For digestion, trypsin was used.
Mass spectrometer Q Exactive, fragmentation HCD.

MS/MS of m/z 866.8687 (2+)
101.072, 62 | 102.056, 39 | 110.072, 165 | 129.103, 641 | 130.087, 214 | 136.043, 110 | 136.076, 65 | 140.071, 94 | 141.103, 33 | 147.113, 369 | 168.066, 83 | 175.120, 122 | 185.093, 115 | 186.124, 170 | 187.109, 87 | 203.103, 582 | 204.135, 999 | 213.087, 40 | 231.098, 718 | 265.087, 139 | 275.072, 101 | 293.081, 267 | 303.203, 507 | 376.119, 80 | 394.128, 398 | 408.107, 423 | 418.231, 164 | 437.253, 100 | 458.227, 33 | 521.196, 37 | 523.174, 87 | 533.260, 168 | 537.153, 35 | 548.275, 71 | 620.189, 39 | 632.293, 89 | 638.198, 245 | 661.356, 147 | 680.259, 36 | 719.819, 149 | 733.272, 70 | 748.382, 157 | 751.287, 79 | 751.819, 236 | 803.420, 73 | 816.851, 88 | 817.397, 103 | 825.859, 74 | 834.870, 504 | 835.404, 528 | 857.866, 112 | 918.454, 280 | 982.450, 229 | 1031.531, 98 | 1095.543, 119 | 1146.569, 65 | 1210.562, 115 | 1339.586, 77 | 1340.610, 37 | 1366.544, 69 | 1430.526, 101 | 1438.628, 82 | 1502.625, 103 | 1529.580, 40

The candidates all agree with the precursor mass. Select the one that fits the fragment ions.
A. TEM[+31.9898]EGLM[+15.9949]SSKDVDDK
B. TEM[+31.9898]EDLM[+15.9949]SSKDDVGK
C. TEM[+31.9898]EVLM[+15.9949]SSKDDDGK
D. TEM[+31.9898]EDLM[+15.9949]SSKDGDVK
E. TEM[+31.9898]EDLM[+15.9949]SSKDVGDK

Pick B, TEM[+31.9898]EDLM[+15.9949]SSKDDVGK. Series b and y, matched ions: 8 for A, 22 for B, 10 for C, 18 for D and 18 for E.

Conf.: fairly confident, 90%
Matched peaks: 204.14 is y2; 231.10 is b2; 129.10 is y1-H2O; 203.10 is a2; 835.40 is y8; 303.20 is y3; 834.87 is prec-CH4SO++; 408.11 is internal M[+31.9898]ED; 394.13 is b3; 147.11 is y1; 918.45 is y9-CH4SO; 293.08 is internal EM[+31.9898]; 638.20 is b5; 751.82 is y13++; 982.45 is y9; 130.09 is y1-NH3; 186.12 is y2-H2O; 533.26 is y5; 418.23 is y4; 748.38 is y7; 719.82 is y13-CH4SO++; 661.36 is y6; 265.09 is internal EM[+31.9898]-CO; 1095.54 is y10; 1210.56 is y11; 857.87 is prec-H2O++; 817.40 is y8-H2O; 1502.63 is y13; 1430.53 is b12; 275.07 is internal EM[+31.9898]-H2O; 1031.53 is y10-CH4SO; 523.17 is b4; 187.11 is y2-NH3; 376.12 is b3-H2O; 751.29 is b6; 1339.59 is y12; 548.28 is y10++; 733.27 is b6-H2O; 1146.57 is y11-CH4SO; 213.09 is b2-H2O; 1529.58 is b13; 102.06 is Imm-E; 620.19 is b5-H2O; 521.20 is internal M[+31.9898]EDL; 537.15 is internal EM[+31.9898]ED; 458.23 is internal KDDV